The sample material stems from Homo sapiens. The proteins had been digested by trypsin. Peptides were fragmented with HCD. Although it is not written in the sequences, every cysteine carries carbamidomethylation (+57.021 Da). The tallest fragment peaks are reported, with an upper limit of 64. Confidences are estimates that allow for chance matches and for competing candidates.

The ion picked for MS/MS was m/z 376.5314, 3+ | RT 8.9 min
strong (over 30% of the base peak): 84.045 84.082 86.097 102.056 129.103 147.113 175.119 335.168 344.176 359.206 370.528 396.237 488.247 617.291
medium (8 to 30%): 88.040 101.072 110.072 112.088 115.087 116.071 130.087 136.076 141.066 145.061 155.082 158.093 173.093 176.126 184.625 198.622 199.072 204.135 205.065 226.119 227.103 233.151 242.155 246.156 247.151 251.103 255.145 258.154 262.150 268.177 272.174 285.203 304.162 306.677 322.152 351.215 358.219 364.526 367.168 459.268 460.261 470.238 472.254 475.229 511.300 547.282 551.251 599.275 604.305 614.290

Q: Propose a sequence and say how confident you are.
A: RKPEEESPR
P(correct): 0.99

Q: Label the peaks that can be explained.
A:
immonium E-H2O: 84.05
immonium K-NH3: 84.08
immonium E: 102.06
immonium R-NH3: 112.09
y1-NH3: 158.09
y1: 175.12
b4-H2O++: 247.15
y2-NH3: 255.15
b2-NH3: 268.18
y2: 272.17
b2: 285.20
y3: 359.21
p-H2O+++: 370.53
y4-H2O: 470.24
y4: 488.25
b4: 511.30
y5-H2O: 599.28
y5: 617.29

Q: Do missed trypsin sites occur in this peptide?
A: 1 skipped, after R1.

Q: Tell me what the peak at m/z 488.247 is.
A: The peak at m/z 488.247 is y4: the last 4 residues (ESPR), charge 1+.

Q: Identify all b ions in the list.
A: b2 and b4.

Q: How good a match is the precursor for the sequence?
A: Taking 376.5316 as the calculated m/z, the error equals -0.6 ppm.